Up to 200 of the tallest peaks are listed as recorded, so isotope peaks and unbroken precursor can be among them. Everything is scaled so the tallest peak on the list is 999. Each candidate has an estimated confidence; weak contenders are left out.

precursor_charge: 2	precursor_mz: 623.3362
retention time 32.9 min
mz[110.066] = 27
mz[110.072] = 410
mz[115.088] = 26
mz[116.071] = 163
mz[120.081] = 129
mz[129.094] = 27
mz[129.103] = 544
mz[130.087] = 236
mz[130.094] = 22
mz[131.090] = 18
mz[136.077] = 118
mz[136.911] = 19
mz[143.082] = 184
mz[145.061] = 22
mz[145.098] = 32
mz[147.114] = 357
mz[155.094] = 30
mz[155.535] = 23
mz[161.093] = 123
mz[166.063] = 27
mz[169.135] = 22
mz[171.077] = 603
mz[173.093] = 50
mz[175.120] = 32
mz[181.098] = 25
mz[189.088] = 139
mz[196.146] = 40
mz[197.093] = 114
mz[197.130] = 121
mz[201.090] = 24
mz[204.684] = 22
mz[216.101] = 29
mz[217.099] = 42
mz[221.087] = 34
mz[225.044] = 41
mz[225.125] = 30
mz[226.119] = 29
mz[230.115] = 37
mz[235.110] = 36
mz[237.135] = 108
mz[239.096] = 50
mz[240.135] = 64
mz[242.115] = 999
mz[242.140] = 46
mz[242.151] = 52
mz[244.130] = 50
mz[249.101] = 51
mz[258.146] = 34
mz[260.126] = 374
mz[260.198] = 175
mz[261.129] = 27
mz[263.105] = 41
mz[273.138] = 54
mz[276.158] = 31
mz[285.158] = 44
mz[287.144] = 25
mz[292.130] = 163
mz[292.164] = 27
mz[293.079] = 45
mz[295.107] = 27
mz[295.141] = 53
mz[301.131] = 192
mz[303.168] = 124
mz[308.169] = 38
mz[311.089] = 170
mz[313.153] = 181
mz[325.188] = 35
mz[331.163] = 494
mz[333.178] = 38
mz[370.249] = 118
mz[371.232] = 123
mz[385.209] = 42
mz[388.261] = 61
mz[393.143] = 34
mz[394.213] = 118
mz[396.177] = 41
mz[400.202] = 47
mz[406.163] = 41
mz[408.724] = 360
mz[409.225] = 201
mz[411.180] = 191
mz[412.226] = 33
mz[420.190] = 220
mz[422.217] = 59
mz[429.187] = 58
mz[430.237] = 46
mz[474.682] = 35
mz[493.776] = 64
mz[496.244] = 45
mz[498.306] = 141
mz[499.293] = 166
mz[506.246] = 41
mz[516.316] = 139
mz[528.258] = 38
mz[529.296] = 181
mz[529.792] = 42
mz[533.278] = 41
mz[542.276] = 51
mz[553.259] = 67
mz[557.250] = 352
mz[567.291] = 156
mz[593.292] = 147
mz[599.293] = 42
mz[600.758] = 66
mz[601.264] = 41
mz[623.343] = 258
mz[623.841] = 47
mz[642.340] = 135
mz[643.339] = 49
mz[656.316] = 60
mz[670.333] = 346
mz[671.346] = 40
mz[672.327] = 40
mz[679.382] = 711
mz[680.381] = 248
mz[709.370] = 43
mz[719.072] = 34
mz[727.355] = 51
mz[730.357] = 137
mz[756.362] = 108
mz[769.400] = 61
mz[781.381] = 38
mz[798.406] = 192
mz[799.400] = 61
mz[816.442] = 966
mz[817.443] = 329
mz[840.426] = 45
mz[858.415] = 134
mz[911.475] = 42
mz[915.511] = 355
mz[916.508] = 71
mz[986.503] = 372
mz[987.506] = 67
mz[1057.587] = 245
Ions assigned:
110.07,Imm-H
115.09,internal-AA-28
129.10,y1-18
130.09,y1-17
131.09,y1-17 isotope
136.08,Imm-Y
143.08,internal-AA
145.10,internal-TA-28
147.11,y1
161.09,a2
171.08,b2-18
173.09,internal-TA
189.09,b2
226.12,internal-TAA-18
237.14,internal-VH
242.12,b3-18
242.15,internal-QI
244.13,internal-TAA
260.13,b3
260.20,y2
261.13,b3 isotope
273.14,internal-HY-28
292.13,internal-YQ
301.13,internal-HY
303.17,a4
313.15,b4-18
331.16,b4
370.25,y3-18
371.23,y3-17
388.26,y3
400.20,internal-VHY
408.72,y6^2
409.23,y6^2 isotope
412.23,b5-18
420.19,internal-YQQ
430.24,b5
493.78,y8^2
498.31,y4-18
499.29,y4-17
516.32,y4
528.26,internal-VHYQ
529.30,y9^2
529.79,y9^2 isotope
533.28,internal-YQQI
557.25,internal-HYQQ
567.29,b6
679.38,y5
680.38,y5 isotope
730.36,b7
816.44,y6
817.44,y6 isotope
858.42,b8
915.51,y7
916.51,y7 isotope
1057.59,y9
Peptide call: STAAVHYQQIK (high)
Modified residues: none
Elemental formula: C55H88N16O17
Precursor error: +5.2 ppm
Backbone bonds with an ion: 9 of 10
Source protein: 5-aminolevulinate synthase, non-specific, mitochondrial (ALAS1, P13196)
Organism: Homo sapiens
Measured neutral mass: 1244.658 Da

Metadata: Derived from Homo sapiens. Acquired with HCD fragmentation.